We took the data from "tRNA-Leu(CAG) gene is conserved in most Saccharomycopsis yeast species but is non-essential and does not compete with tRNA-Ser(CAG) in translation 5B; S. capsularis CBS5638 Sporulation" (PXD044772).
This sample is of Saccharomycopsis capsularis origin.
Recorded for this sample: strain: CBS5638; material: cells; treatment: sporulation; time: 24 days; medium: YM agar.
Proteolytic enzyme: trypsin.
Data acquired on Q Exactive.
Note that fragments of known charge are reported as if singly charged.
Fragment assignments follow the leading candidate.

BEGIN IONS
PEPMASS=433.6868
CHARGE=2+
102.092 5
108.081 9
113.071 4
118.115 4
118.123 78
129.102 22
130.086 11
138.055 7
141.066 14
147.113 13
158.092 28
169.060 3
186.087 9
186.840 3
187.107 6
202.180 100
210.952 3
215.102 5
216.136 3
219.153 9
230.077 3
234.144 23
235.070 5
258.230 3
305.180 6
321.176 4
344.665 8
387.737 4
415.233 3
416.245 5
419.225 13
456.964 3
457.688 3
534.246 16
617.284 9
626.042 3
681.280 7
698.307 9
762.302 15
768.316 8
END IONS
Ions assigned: a2 158.092, y2 234.144, y1-H2O 129.102, y5 534.246, y1 147.113, y4 419.225, y1-NH3 130.086, y6-CH4SO 617.284, b2 186.087, y6 681.280, y3 305.180, y2-H2O 216.136, b2-NH3 169.060
Sequence: NAM[+15.9949]DNASK
How sure: secure, 99%
Molecular formula: C32H55N11O15S
Precursor error: -1.1 ppm
Intensity explained: 34%
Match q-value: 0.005
Order not fixed by the main ion series: N1-A2